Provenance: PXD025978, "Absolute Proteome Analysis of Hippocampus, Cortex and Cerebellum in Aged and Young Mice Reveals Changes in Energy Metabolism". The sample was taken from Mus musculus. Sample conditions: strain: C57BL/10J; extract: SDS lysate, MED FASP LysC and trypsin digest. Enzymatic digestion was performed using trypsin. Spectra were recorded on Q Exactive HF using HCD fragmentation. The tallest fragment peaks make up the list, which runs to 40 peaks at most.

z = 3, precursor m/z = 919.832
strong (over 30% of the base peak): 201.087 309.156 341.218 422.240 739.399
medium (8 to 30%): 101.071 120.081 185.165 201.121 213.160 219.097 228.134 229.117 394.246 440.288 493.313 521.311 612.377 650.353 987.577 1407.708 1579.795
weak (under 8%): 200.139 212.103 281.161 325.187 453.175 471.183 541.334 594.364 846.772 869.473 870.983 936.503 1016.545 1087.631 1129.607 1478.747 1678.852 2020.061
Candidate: IVQVTAADAFLDLIRNMFPPNLVEA, 99%
Elemental formula: C126H201N31O36S | Explained intensity: 81% | Bonds covered: 11 of 24 | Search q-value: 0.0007 | Source protein: Excitatory amino acid transporter 1 (Slc1a3, P56564) | Location: 161-185 | Cleavage: one end was not made by the enzyme | Residues the ladder does not order: I1-V2, A7-A9, L11-N16, P19-V23, E24-A25
Peaks accounted for: Q immonium 101.071, F immonium 120.081, a(2) 185.165, internal VQ-28 200.139, y(2)-18 201.087, internal VT 201.121, internal PN 212.103, b(2) 213.160, y(2) 219.097, internal VQ 228.134, internal LD 229.117, internal PPN 309.156, internal PNL 325.187, b(3) 341.218, internal PPNL 422.240, b(4) 440.288, internal PPNLV 521.311, b(5) 541.334, b(6)-18 594.364, b(6) 612.377, internal PPNLVE 650.353, y(7) 739.399, b(9) 869.473, b(16)(2+) 870.983, b(17)(2+) 936.503, b(10) 1016.545